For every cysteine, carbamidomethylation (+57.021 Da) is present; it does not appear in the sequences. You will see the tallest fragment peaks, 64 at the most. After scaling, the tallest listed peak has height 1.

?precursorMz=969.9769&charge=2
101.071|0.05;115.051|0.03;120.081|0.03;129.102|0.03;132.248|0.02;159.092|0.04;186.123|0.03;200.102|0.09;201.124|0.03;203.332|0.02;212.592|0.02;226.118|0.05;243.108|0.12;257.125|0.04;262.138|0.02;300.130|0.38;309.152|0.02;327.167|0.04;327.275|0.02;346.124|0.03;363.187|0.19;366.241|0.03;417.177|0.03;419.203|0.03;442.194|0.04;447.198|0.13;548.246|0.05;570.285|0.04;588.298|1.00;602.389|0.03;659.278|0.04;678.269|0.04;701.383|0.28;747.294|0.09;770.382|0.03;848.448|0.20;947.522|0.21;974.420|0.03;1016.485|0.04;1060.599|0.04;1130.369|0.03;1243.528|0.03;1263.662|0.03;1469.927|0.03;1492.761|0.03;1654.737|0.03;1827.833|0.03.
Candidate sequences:
1) [+43.0058]-AQGFTEDSIVFLPQTDK (confidence 90%)
Modified residues: carbamylation on the N-terminus | Molecular formula: C86H131N21O30 | Calculated mass: 1937.9371 Da | Precursor mass error: +1.1 ppm | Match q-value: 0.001 | Neutral mass: 1937.939 Da | Residues whose order the peaks leave open: E6-S8, P13-Q14, D16-K17
Peak identities:
101.071|0.05 = immonium Q;115.051|0.03 = b1;120.081|0.03 = immonium F;129.102|0.03 = y1-H2O;132.248|0.02 = ?;159.092|0.04 = ?;186.123|0.03 = ?;200.102|0.09 = ?;201.124|0.03 = internal SI;203.332|0.02 = ?;212.592|0.02 = ?;226.118|0.05 = internal PQ;243.108|0.12 = b2;257.125|0.04 = ?;262.138|0.02 = y2;300.130|0.38 = b3;309.152|0.02 = ?;327.167|0.04 = internal PQT;327.275|0.02 = ?;346.124|0.03 = internal TED;363.187|0.19 = y3;366.241|0.03 = ?;417.177|0.03 = ?;419.203|0.03 = a4;442.194|0.04 = internal PQTD;447.198|0.13 = b4;548.246|0.05 = b5;570.285|0.04 = y5-H2O;588.298|1.00 = y5;602.389|0.03 = ?;659.278|0.04 = b6-H2O;678.269|0.04 = ?;701.383|0.28 = y6;747.294|0.09 = ?;770.382|0.03 = ?;848.448|0.20 = y7;947.522|0.21 = y8;974.420|0.03 = b9-H2O;1016.485|0.04 = ?;1060.599|0.04 = y9;1130.369|0.03 = ?;1243.528|0.03 = ?;1263.662|0.03 = ?;1469.927|0.03 = ?;1492.761|0.03 = y13;1654.737|0.03 = ?;1827.833|0.03 = ?.

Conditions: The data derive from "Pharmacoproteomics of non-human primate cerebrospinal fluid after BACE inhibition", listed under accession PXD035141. The sample derives from Macaca mulatta. The sample: material: cerebrospinal fluid. Peptides were generated by digestion with trypsin. Fragment spectra were generated by HCD and measured on Q Exactive.